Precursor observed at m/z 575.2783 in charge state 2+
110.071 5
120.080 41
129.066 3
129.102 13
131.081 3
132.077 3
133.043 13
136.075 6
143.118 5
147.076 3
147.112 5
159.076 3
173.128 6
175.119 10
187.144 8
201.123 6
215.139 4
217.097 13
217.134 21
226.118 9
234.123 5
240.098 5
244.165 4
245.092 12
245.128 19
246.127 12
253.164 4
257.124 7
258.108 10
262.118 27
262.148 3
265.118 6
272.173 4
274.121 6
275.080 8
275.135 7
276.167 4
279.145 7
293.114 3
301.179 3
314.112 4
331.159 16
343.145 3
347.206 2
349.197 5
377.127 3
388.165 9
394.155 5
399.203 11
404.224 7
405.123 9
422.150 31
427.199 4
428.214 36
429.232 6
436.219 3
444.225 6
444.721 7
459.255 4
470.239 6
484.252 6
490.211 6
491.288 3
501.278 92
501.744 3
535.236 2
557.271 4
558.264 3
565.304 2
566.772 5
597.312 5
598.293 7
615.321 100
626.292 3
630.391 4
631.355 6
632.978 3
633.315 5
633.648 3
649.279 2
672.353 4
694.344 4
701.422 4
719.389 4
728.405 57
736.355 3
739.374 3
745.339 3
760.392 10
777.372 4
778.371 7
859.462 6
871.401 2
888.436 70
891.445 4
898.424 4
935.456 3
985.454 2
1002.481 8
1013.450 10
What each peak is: 175.119 (y(1) +R), 276.167 (y(2) +T), 347.206 (y(3) +A), 404.224 (y(4) +G), 501.278 (y(5) +P), 615.321 (y(6) +N), 728.405 (y(7) +I), 888.436 (y(8) +C[+57.0215]), 444.721 (y(8)^2), 1002.481 (y(9) +N), 501.744 (y(9)^2), 262.118 (b(2) +FN), 422.150 (b(3) +C[+57.0215]), 535.236 (b(4) +I), 649.279 (b(5) +N), 484.252 (y(5)-17), 597.312 (y(6)-18), 598.293 (y(6)-17), 985.454 (y(9)-17), 245.092 (b(2)-17), 405.123 (b(3)-17), 234.123 (a(2)), 394.155 (a(3)), 129.066 (int GA), 226.118 (int PGA), 246.127 (int C[+57.0215]I-28), 274.121 (int C[+57.0215]I), 275.080 (int NC[+57.0215]), 388.165 (int NC[+57.0215]I), 120.080 (F immonium), 133.043 (C(cam) immonium)
Candidate: FNC[+57.0215]INPGATR
Conf.: confident
Mods: carbamidomethylation on C3
Elemental formula: C48H76N16O15S
Cleavages seen: 9 of 9
Precursor neutral mass: 1148.542 Da

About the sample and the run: The protease used was trypsin. Spectra were recorded on LTQ Orbitrap using HCD fragmentation.